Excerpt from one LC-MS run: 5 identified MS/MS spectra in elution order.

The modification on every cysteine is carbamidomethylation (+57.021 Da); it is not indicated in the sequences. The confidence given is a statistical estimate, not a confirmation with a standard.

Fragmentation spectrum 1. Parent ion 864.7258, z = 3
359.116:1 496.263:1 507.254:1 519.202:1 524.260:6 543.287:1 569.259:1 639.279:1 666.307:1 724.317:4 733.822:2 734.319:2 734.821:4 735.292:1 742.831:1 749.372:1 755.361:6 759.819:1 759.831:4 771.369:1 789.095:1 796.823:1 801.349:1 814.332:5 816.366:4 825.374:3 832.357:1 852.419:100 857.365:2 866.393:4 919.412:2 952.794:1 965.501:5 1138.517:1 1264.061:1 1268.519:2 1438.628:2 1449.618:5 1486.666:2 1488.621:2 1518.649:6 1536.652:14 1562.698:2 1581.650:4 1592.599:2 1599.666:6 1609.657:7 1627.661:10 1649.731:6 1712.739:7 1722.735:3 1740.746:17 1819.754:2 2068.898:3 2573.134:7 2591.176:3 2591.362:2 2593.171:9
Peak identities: 543.287 [y5], 755.361 [y7 +PD], 852.419 [y8 +P], 965.501 [y9 +I], 2068.898 [y18], 524.260 [b4], 749.372 [b6 +PQ], 569.259 [b9²⁺ +CID], 734.319 [b12²⁺ +ENS], 1627.661 [b13 +C], 814.332 [b13²⁺], 1740.746 [b14 +I], 1438.628 [y13-NH3], 1449.618 [b12-H2O], 1609.657 [b13-H2O], 1722.735 [b14-H2O], 496.263 [a4], 1599.666 [a13], 1712.739 [a14], 359.116 [internal-DEN]
Possible identities:
- WSHIPQCIDENSCIPPDNPNAK [90%]
Backbone bonds with an ion: 8 of 21

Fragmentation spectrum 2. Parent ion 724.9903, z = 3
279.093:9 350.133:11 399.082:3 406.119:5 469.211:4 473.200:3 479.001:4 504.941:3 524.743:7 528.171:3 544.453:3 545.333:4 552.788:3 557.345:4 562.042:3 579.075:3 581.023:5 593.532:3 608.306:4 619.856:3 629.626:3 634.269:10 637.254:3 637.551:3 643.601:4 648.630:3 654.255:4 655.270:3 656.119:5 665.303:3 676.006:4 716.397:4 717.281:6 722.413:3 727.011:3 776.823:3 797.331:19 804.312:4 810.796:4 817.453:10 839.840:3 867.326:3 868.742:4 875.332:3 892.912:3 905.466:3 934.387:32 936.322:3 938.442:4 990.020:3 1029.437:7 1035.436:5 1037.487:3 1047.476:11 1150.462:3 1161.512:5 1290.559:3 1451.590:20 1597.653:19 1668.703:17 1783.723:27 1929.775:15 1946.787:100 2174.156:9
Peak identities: 634.269 [y5], 797.331 [y6 +Y], 934.387 [y7 +H], 1047.476 [y8 +L], 1161.512 [y9 +N], 1290.559 [y10 +E], 1597.653 [y12 +FC], 1668.703 [y13 +A], 1783.723 [y14 +D], 1946.787 [y15 +Y], 717.281 [y11-NH3²⁺], 1929.775 [y15-NH3], 350.133 [internal-YDA]
Possible identities:
- LIYDAFCENLHYNEDEK [99%]
Backbone bonds with an ion: 10 of 16

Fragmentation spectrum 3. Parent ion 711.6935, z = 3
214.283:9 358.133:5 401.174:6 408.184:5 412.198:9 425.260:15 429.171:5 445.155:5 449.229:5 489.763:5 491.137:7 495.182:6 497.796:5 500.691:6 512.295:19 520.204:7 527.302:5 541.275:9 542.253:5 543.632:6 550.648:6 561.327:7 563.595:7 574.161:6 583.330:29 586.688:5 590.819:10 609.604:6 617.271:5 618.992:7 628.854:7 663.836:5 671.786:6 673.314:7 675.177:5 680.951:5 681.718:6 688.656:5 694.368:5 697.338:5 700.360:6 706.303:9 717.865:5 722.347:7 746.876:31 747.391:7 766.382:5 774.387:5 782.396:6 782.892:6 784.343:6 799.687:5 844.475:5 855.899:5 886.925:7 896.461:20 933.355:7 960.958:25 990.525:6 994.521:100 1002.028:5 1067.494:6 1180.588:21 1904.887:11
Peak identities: 425.260 [y3 +LHR], 512.295 [y4 +S], 583.330 [y5 +A], 994.521 [y8 +PWQ], 1180.588 [y9 +W], 746.876 [y13²⁺], 782.396 [y14²⁺ +A], 960.958 [y18²⁺], 694.368 [y6-NH3], 358.133 [internal-GGQD], 412.198 [internal-PWQ], 782.892 [y14²⁺ iso1]
Possible identities:
- IVGGQDAPAGSWPWQASLHR [90%]
Backbone bonds with an ion: 8 of 19

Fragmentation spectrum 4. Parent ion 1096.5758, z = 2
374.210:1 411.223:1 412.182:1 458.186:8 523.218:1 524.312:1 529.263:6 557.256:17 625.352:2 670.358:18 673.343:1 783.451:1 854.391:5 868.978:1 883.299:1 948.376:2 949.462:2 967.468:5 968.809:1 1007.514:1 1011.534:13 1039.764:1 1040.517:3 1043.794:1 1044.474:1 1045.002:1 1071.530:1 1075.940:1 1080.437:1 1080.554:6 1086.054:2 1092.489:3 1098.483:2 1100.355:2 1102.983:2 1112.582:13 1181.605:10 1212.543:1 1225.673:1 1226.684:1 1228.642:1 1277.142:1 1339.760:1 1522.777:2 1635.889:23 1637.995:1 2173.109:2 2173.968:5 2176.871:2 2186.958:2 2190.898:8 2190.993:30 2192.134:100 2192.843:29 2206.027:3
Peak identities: 374.210 [y4], 670.358 [y7 +PAQ], 783.451 [y8 +I], 1011.534 [y10 +PM], 1112.582 [y11 +T], 1225.673 [y12 +I], 1635.889 [y16], 458.186 [b4], 557.256 [b5 +V], 854.391 [b8 +PAE], 967.468 [b9 +I], 1080.554 [b10 +I], 1181.605 [b11 +T], 1522.777 [b14 +PMI], 949.462 [b9-H2O], 529.263 [a5], 2192.134 [parent], 411.223 [internal-PAEI], 625.352 [internal-PAEIIT], 1226.684 [y12 iso1]
Possible identities:
- NVEDVPAEIITPMIPAQGAAR [90%]
Backbone bonds with an ion: 9 of 20

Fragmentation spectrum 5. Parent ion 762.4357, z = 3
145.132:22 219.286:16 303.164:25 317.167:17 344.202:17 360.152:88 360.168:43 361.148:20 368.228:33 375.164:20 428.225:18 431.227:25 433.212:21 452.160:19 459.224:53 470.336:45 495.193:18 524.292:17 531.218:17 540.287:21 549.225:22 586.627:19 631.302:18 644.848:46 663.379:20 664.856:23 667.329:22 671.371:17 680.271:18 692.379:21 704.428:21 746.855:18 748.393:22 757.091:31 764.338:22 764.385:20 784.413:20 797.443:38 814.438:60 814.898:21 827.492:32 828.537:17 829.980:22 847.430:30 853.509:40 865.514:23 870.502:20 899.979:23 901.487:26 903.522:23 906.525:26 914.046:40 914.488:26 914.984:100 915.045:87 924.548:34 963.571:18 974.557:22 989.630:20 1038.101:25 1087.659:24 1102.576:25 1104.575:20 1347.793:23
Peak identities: 470.336 [y4], 704.428 [y6 +FS], 903.522 [y8 +AQ], 974.557 [y9 +A], 1087.659 [y10 +L], 829.980 [y16²⁺], 865.514 [y17²⁺ +A], 914.046 [y18²⁺ +P], 963.571 [y19²⁺ +V], 360.152 [b3 +DPF], 459.224 [b4 +V], 344.202 [y6-NH3²⁺], 899.979 [b18-NH3²⁺], 431.227 [a4], 368.228 [internal-PAAK]
Possible identities:
- DPFVPAAKLTSALAAQFSIPIK [90%]
Backbone bonds with an ion: 9 of 21

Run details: The peptides result from digestion with trypsin. Instrument for these spectra: timsTOF Pro.